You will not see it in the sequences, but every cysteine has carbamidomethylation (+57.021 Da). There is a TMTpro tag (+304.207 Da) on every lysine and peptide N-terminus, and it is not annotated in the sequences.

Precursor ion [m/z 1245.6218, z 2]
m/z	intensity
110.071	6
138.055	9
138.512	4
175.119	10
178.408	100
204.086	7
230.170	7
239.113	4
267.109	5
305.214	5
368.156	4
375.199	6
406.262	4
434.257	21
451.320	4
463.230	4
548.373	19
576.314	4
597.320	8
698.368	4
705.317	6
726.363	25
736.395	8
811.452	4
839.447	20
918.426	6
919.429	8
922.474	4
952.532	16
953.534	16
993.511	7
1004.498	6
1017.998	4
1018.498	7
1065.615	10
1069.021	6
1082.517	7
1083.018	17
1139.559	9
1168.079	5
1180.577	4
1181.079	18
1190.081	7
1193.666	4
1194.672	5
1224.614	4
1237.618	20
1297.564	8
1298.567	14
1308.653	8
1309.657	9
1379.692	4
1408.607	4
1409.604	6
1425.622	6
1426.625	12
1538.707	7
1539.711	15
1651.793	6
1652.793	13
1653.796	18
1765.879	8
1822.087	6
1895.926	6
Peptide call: EYEILLQSYENVSNEAER (confidence 99%)
Mods: only the fixed ones
Molecular formula: C102[13C]7H169N25[15N]2O39
Precursor error: +1.8 ppm
Bonds covered: 11 of 17
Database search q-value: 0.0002
Protein: Golgin subfamily B member 1 (GOLGB1, Q14789)
Position in protein: 1614-1631
Labelled peaks: y1 = 175.119 | y3 = 375.199 | y6 = 705.317 | y8 = 918.426 | y11 = 1297.564 | y12 = 1425.622 | y13 = 1538.707 | y14 = 1651.793 | b1 = 434.257 | b2 = 597.320 | b3 = 726.363 | b4 = 839.447 | b5 = 952.532 | b6 = 1065.615 | b7 = 1193.666 | y12-NH3 = 1408.607 | a1 = 406.262 | a3 = 698.368 | a4 = 811.452 | whole tag = 305.214 | b5 iso1 = 953.534 | b7 iso1 = 1194.672 | y12-NH3 iso1 = 1409.604 | y14 iso1 = 1652.793 | y14 iso2 = 1653.796

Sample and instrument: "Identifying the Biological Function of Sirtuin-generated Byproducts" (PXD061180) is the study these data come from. Sample source (organism): Homo sapiens. Sample details: strain: HCT116; material: cell lysate; extract: soluble fraction after 48-58 °C heat gradient; multiplexed treatments: water control, O-acetyl-ADP-ribose, ADP-ribose, nicotinamide, NAD, AMP (1 mM each). The protease here was trypsin. Spectra were acquired by HCD fragmentation; the instrument was Orbitrap Fusion Lumos.